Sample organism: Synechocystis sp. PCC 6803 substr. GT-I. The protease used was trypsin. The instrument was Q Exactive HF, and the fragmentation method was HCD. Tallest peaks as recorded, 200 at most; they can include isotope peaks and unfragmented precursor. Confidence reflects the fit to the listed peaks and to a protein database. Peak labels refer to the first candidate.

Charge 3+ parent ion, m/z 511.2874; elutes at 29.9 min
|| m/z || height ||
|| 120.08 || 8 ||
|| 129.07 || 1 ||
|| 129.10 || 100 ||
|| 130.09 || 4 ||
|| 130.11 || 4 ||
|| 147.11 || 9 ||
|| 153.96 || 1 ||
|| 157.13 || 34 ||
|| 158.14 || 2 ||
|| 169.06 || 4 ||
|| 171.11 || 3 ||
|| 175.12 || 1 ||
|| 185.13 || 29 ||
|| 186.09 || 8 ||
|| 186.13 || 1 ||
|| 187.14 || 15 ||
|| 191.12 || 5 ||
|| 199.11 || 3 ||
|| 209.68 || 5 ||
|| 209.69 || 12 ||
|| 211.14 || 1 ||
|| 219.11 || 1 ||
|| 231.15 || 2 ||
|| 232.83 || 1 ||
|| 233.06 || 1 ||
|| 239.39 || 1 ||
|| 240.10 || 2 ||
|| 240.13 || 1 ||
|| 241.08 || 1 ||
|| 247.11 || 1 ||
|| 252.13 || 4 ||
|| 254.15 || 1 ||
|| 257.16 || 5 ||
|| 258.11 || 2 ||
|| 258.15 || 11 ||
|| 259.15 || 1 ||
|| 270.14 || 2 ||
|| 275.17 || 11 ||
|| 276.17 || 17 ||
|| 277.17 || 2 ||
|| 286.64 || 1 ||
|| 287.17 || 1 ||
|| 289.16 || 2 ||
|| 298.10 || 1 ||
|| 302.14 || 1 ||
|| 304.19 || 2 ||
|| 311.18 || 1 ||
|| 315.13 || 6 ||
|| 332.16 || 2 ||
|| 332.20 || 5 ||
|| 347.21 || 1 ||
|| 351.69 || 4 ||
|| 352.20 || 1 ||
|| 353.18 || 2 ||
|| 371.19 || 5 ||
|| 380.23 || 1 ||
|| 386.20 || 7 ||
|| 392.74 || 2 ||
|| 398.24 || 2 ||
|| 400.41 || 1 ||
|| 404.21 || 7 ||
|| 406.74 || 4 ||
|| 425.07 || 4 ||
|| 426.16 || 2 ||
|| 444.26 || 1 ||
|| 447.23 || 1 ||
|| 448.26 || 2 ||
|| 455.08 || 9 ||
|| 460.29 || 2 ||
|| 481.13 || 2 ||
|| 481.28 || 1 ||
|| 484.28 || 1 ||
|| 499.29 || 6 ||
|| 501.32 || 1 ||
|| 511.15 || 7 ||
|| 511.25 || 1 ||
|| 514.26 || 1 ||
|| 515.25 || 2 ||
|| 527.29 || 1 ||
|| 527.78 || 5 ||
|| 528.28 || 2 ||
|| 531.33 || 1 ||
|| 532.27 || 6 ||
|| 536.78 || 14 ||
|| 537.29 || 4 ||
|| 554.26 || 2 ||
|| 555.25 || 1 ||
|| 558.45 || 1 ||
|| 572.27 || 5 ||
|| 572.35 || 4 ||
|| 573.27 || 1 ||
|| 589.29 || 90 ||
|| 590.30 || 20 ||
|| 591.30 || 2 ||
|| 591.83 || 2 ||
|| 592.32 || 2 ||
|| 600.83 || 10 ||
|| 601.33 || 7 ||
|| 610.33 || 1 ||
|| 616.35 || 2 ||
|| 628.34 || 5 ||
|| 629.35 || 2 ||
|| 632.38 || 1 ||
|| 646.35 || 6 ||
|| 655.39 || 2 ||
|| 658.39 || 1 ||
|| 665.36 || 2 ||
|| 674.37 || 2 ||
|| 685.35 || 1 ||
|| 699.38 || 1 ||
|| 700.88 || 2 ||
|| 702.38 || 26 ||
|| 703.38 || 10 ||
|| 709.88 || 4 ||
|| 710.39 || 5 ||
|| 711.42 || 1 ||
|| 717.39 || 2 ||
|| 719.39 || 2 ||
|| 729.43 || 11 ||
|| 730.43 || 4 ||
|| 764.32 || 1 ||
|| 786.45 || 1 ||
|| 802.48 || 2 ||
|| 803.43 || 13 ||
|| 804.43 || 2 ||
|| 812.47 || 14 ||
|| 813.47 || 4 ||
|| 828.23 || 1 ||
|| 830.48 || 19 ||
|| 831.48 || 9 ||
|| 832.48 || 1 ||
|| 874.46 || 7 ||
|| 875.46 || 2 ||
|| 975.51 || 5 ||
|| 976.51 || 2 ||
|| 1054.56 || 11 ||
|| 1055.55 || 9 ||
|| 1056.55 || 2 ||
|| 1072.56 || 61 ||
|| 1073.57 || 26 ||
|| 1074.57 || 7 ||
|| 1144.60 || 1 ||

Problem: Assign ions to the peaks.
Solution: 147.11 (y1 +K); 275.17 (y2 +Q); 404.21 (y3 +E); 532.27 (y4 +Q); 589.29 (y5 +G); 702.38 (y6 +I); 351.69 (y6^2); 803.43 (y7 +T); 874.46 (y8 +A); 975.51 (y9 +T); 1072.56 (y10 +P); 536.78 (y10^2); 600.83 (y11^2 +K); 674.37 (y12^2 +F); 709.88 (y13^2 +A); 185.13 (b2 +IA); 332.20 (b3 +F); 460.29 (b4 +K); 658.39 (b6 +PT); 729.43 (b7 +A); 830.48 (b8 +T); 129.10 (y1-H2O); 130.09 (y1-NH3); 257.16 (y2-H2O); 258.15 (y2-NH3); 386.20 (y3-H2O); 514.26 (y4-H2O); 515.25 (y4-NH3); 572.27 (y5-NH3); 286.64 (y5-NH3^2); 685.35 (y6-NH3); 1054.56 (y10-H2O); 527.78 (y10-H2O^2); 591.83 (y11-H2O^2); 665.36 (y12-H2O^2); 700.88 (y13-H2O^2); 711.42 (b7-H2O); 812.47 (b8-H2O); 406.74 (b8-H2O^2); 157.13 (a2); 802.48 (a8); 171.11 (internal IG); 186.09 (internal GQ); 191.12 (internal AF-CO); 199.11 (internal PT); 219.11 (internal AF); 240.10 (internal QE-H2O); 252.13 (internal PTA-H2O); 258.11 (internal QE); 270.14 (internal PTA); 276.17 (internal FK); 315.13 (internal GQE); 347.21 (internal AFK); 371.19 (internal PTAT); 398.24 (internal KPTA); 444.26 (internal AFKP); 484.28 (internal PTATI); 120.08 (immonium F); 130.11 (y1-H2O iso1); 158.14 (a2 iso1); 186.13 (b2 iso1); 259.15 (y2-NH3 iso1); 277.17 (internal FK iso1); 352.20 (y6^2 iso1); 528.28 (y10-H2O^2 iso1); 537.29 (y10^2 iso1); 573.27 (y5-NH3 iso1); 590.30 (y5 iso1); 591.30 (y5 iso2); 592.32 (y11-H2O^2 iso1); 601.33 (y11^2 iso1); 703.38 (y6 iso1); 710.39 (y13^2 iso1); 730.43 (b7 iso1); 804.43 (y7 iso1); 813.47 (b8-H2O iso1); 831.48 (b8 iso1); 832.48 (b8 iso2); 875.46 (y8 iso1); 976.51 (y9 iso1); 1073.57 (y10 iso1); 1074.57 (y10 iso2)

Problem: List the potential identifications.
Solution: IAFKPTATIGQEQK (0.99)

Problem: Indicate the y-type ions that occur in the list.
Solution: y1, y2, y3, y4, y5, y6, y7, y8, y9, y10, y11, y12 and y13.